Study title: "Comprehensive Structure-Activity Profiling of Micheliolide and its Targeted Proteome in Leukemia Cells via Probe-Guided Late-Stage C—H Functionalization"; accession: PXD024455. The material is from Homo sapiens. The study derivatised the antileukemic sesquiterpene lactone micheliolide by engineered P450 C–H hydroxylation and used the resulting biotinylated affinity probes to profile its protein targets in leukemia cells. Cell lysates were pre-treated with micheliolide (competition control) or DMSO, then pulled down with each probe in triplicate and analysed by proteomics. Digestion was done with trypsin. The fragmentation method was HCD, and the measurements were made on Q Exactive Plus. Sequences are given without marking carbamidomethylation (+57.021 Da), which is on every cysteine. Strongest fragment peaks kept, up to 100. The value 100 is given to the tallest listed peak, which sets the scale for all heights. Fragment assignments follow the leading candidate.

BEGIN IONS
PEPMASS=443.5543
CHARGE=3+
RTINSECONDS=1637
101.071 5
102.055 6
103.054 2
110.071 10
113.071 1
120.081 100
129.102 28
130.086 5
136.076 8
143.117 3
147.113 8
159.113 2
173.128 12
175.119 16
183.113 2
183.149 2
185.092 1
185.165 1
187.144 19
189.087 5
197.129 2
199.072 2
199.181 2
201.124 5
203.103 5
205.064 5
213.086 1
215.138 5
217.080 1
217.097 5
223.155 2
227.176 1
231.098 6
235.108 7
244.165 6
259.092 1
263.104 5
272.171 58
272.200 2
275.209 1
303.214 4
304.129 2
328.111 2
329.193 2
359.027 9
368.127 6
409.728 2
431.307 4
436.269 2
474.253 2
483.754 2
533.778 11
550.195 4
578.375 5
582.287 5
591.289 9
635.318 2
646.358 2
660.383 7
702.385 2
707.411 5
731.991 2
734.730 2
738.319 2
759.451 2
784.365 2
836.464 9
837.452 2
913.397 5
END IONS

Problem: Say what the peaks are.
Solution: y1 = 175.12; y2 = 303.21; y3 = 431.31; y4 = 578.38; y5 = 707.41; y6 = 836.46; y8++ = 533.78; y9++ = 591.29; b2 = 263.10; y6-H2O++ = 409.73; y7-H2O++ = 474.25; y9-H2O++ = 582.29; a2 = 235.11; imm E = 102.06; imm F = 120.08

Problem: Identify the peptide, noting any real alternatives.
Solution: FDTEEEFKKR 0.99

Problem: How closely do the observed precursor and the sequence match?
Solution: The error is +0.2 ppm, given a calculated m/z of 443.5542.

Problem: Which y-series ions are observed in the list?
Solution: y1, y2, y3, y4, y5, y6, y8 and y9.

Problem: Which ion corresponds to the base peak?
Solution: The identity of the m/z 120.081 peak is imm F: the immonium ion of phenylalanine.